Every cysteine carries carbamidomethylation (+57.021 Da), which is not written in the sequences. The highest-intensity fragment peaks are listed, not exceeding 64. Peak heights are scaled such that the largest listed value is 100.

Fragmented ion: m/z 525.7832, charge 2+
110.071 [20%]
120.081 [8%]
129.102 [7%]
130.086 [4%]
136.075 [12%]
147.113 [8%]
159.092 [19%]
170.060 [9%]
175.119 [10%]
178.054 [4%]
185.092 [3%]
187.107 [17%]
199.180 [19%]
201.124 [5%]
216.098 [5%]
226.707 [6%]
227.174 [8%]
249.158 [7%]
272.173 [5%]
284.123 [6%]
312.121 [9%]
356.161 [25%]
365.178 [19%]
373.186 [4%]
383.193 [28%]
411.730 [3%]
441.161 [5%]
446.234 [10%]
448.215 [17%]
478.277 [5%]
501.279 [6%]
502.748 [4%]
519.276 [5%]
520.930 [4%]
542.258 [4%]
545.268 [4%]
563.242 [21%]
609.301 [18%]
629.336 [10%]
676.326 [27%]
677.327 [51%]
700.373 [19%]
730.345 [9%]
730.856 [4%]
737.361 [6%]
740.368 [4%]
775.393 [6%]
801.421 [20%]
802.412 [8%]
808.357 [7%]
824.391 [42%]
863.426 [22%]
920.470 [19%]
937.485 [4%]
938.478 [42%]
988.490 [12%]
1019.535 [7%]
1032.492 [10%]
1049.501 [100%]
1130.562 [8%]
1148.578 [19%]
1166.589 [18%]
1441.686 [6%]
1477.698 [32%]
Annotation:
mz,ion
824.39,y7
199.18,a2
609.30,y5
136.08,immonium Y
175.12,y1
446.23,y4
227.17,b2
737.36,y6
937.49,y8
Best candidate: LLSQYSPSR
Chance of being right: 0.90
Modified residues: none
Share of listed intensity explained: 15%
Backbone bonds with an ion: 6 of 8
Source protein: Nucleoporin NDC1 (NDC1, Q9BTX1)
Residues: 337-345
Measured neutral mass: 1049.552 Da
Termini: one end was not made by the enzyme
Stretches of unproven order: S6-S8

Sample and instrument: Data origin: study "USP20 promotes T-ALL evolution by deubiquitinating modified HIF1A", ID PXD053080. The sample was prepared from Homo sapiens. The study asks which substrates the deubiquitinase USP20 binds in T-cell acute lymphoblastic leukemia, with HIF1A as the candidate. Sample details: material: cell lysate immunoprecipitate; genotype: USP20-Flag overexpression; treatment: anti-Flag (USP20-Flag) pull-down. Peptides were produced with trypsin as the protease. These spectra were measured on Orbitrap Exploris 480. Fragment m/z values are singly charged equivalents where a charge could be assigned, and as recorded otherwise.